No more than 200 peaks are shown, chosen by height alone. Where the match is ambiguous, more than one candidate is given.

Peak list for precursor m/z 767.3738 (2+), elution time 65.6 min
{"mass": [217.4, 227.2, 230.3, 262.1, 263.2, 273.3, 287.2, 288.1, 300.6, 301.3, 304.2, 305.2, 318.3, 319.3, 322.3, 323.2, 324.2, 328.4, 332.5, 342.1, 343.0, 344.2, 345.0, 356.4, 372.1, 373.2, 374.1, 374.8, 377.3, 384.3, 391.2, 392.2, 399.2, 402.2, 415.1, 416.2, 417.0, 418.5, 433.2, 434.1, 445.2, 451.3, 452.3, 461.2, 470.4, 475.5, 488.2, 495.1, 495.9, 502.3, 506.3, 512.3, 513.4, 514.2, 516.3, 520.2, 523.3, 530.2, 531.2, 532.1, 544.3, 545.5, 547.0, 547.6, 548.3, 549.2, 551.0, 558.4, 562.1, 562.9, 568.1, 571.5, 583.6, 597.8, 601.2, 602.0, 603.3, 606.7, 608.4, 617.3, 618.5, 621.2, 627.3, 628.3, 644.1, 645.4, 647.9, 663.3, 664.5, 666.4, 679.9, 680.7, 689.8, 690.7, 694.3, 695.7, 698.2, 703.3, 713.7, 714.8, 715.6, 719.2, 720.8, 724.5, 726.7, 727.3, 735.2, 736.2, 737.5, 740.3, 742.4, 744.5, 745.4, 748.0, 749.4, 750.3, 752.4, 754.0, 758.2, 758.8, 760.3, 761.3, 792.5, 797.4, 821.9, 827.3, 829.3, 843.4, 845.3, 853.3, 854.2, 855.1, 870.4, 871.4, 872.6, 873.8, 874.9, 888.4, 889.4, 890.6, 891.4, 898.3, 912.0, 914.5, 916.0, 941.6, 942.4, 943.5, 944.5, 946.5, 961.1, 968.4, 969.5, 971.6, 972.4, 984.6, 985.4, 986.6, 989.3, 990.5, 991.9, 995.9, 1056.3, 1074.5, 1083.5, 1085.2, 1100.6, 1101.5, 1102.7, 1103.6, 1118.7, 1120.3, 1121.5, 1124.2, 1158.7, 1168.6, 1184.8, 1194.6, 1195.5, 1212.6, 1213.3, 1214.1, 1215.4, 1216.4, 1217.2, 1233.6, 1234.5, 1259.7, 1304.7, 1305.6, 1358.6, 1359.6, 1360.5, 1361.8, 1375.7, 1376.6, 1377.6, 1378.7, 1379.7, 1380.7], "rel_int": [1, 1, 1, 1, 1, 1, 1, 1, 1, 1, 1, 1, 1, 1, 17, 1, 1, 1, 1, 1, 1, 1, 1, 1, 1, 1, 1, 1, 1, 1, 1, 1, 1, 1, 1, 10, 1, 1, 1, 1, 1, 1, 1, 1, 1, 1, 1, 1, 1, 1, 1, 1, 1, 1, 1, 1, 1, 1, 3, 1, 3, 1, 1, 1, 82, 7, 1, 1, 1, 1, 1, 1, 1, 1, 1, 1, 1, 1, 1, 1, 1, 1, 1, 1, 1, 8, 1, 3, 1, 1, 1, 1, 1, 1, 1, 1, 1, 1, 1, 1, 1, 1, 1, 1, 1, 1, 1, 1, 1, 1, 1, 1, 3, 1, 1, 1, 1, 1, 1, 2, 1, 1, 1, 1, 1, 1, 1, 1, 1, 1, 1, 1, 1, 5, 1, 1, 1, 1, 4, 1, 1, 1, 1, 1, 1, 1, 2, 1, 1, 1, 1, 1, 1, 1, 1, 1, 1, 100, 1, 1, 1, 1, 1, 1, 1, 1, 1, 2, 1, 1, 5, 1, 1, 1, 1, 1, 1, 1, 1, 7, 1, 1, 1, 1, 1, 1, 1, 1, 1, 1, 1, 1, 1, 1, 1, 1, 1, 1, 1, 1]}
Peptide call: [+229.1629]-ADQTPEDPEFR
P(correct): 99%
Formula: C63[13C]4H101N16[15N]O24
Intensity explained: 80%
Bond coverage: 6 of 10
Organism: Paratrimastix pyriformis
Neutral mass: 1532.733 Da
Peaks accounted for: 322.3 (y2), 548.3 (y4), 663.3 (y5), 889.4 (y7), 1118.7 (y9), 416.2 (b2), 544.3 (b3), 986.6 (b7), 1212.6 (b9), 531.2 (y4-NH3), 1101.5 (y9-NH3), 532.1 (y4-NH3 M+1), 549.2 (y4 M+1), 890.6 (y7 M+1)

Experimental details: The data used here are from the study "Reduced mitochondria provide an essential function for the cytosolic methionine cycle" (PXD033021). Organism(s): Paratrimastix pyriformis. Sample conditions: material: cells; tmt channels: differential centrifugation subcellular fractions (LOPIT). Enzymatic digestion was performed using trypsin. The mass spectrometer used was Orbitrap Fusion, with CID as the fragmentation method. The fragment scans are low resolution (about ±0.5 m/z).